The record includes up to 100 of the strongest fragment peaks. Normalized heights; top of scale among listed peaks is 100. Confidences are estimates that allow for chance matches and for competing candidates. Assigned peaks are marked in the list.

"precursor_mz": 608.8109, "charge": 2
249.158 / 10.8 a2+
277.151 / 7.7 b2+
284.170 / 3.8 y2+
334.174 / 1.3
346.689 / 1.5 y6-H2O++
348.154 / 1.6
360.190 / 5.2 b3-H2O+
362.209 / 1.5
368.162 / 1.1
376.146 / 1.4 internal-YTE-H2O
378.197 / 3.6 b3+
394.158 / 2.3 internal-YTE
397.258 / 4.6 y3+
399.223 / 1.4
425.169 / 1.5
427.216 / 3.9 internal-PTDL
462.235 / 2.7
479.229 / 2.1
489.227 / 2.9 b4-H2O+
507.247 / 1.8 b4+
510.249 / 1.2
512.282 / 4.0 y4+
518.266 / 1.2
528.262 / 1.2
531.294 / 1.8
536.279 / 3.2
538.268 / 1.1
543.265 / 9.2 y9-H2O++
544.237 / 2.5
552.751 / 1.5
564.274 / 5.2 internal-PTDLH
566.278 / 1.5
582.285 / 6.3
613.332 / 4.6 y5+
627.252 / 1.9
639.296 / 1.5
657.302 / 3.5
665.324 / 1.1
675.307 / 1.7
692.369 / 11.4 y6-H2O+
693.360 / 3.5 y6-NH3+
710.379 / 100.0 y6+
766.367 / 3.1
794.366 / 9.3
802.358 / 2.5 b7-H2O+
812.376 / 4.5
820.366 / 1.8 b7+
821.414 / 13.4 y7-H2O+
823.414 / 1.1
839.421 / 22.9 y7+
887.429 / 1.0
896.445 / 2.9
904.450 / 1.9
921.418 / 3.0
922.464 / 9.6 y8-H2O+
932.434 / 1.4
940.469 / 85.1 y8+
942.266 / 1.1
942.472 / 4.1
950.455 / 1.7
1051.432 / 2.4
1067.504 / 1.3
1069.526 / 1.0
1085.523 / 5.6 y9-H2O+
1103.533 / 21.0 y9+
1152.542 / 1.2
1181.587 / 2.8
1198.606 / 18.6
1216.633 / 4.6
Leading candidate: IYTEPTDLHK
Reliability: 99%
Modifications: none
Calculated monoisotopic mass: 1215.6136 Da
Precursor mass error: -5.2 ppm
Intensity explained: 76%
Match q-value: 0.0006
Measured neutral mass: 1215.607 Da
Termini: one end was not made by the enzyme
Order not shown by the fragments: H9-K10

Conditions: The sample was digested using trypsin. The peptides were measured on timsTOF Pro.